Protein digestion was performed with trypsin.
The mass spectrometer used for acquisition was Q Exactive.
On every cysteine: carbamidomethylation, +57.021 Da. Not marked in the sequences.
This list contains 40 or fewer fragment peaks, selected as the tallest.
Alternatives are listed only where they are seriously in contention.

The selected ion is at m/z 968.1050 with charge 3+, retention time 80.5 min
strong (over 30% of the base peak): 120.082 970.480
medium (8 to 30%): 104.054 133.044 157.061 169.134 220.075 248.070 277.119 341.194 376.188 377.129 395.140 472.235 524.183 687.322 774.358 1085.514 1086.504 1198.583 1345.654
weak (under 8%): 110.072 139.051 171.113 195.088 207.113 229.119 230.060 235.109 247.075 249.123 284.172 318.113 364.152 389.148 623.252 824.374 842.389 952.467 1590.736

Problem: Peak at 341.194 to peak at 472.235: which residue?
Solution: Between the peaks lies a gap of 131.041, matching methionine (M), for which the residue mass is 131.040.

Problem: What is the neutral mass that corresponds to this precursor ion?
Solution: It comes to 2901.293 Da, via (m/z − 1.00728) × 3.

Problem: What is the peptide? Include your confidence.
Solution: CSFEVAAMDLGMGSTFLDPVSSQMGHK
Est. probability: 99%
Other contenders: none close

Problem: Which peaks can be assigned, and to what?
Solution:
imm. M 104.054
imm. H 110.072
imm. F 120.082
a1 133.044
int VA 171.113
int GH 195.088
int SF-CO 207.113
a2 220.075
int EV 229.119
b2-H2O 230.060
int SF 235.109
int MD 247.075
b2 248.070
int TF 249.123
int FE 277.119
y2 284.172
int AMD 318.113
y3 341.194
int SFE 364.152
int FEV 376.188
b3-H2O 377.129
int AAMD 389.148
b3 395.140
y4 472.235
b4 524.183
b5 623.252
y6 687.322
y7 774.358
y9-H2O 952.467
y9 970.480
y10 1085.514
y11 1198.583
y12 1345.654

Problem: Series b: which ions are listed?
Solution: b2, b3, b4 and b5.

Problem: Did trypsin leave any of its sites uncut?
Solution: Zero missed sites.

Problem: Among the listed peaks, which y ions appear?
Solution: y2, y3, y4, y6, y7, y9, y10, y11 and y12.